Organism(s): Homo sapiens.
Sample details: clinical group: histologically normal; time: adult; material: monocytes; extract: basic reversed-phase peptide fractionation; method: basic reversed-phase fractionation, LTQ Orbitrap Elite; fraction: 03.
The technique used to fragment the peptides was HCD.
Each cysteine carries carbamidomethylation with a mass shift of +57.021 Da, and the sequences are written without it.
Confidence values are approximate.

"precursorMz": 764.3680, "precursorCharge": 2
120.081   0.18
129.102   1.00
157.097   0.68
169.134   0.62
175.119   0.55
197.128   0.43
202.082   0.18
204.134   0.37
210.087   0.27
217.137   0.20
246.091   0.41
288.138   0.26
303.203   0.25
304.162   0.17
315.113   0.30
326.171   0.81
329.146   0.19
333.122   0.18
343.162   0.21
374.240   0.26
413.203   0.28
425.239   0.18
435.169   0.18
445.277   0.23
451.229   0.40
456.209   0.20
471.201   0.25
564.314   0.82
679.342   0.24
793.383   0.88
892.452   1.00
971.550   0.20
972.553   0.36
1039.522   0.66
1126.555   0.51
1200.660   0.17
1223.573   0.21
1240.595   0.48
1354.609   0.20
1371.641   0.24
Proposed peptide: (+43.01)-IMNSFVNDIFER - confident, 99%
Modifications: carbamylation on the N-terminus | Formula: C67H102N18O21S | Calculated monoisotopic mass: 1526.7188 Da | Error: +1.8 ppm | Neutral mass: 1526.721 Da | Order taken from the database: none
Assignments: 175.12 is y1 | 304.16 is y2 | 451.23 is y3 | 564.31 is y4 | 679.34 is y5 | 793.38 is y6 | 892.45 is y7 | 1039.52 is y8 | 1126.56 is y9 | 1240.60 is y10 | 1371.64 is y11 | 157.10 is b1 | 288.14 is b2 | 1223.57 is y10-NH3 | 1354.61 is y11-NH3 | 471.20 is b4-H2O | 129.10 is a1 | 202.08 is internal NS | 246.09 is internal MN | 315.11 is internal MNS-H2O | 329.15 is internal VND | 333.12 is internal MNS | 343.16 is internal NDI | 120.08 is F immonium